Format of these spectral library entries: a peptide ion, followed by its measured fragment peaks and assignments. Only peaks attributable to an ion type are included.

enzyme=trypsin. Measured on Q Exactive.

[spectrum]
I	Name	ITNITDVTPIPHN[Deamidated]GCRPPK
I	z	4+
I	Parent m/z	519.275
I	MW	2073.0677
#m/e | Height [%] | ion
110.071 | 41 | imm H
129.102 | 16 | y1-18
147.113 | 15 | y1
187.143 | 35 | a2
215.139 | 21 | b2
414.269 | 18 | a4
442.264 | 20 | b4
455.219 | 30 | y8^2
503.746 | 100 | y9^2
608.817 | 21 | y11^2
657.349 | 23 | y6
658.345 | 24 | b6
772.377 | 43 | y7
1006.485 | 46 | y9
P(correct): 0.98